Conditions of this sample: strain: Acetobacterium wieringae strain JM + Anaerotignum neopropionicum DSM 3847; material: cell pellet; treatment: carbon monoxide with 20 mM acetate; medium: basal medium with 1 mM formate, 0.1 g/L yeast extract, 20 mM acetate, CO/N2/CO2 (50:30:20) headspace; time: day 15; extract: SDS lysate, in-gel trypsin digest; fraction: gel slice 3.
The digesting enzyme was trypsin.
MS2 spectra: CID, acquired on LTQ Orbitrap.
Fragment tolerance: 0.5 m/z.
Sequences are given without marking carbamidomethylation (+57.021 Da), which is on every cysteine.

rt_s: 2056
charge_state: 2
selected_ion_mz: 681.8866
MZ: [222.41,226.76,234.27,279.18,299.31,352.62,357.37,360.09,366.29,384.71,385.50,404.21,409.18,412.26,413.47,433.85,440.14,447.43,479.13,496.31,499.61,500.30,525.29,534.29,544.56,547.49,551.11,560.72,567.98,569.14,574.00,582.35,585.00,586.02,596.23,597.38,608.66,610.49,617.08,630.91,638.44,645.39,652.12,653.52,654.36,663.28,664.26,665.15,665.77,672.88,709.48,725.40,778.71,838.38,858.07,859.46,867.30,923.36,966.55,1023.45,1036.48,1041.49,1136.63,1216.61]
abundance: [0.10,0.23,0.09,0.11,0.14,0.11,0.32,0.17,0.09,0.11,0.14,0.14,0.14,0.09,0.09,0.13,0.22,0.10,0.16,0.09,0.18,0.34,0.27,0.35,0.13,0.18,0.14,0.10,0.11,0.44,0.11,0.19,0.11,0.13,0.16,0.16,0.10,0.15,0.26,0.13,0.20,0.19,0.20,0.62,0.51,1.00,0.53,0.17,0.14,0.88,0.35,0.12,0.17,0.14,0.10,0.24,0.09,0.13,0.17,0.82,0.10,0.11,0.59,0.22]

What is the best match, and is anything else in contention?
IILGGALAGTDYAK
Certainty: 99%

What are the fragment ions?
672.88 precursor-H2O²⁺
1023.45 y11
1136.63 y12
654.36 y6
569.14 y12²⁺
709.48 b8
525.29 b6
1216.61 b13
638.44 b7
966.55 y10
597.38 y5
610.49 a7
838.38 y8
725.40 y7
496.31 y4

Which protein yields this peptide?
Cobalamin-dependent protein (LNN31_15825, A0ABY6HF70, Acetobacterium wieringae), residues 172 to 185; number of other genes with the same peptide: 2.

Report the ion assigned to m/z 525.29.
The ion b6 accounts for m/z 525.29: the first 6 residues (IILGGA), charge 1+.

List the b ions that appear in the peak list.
b6, b7, b8 and b13.

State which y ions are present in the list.
y4, y5, y6, y7, y8, y10, y11 and y12.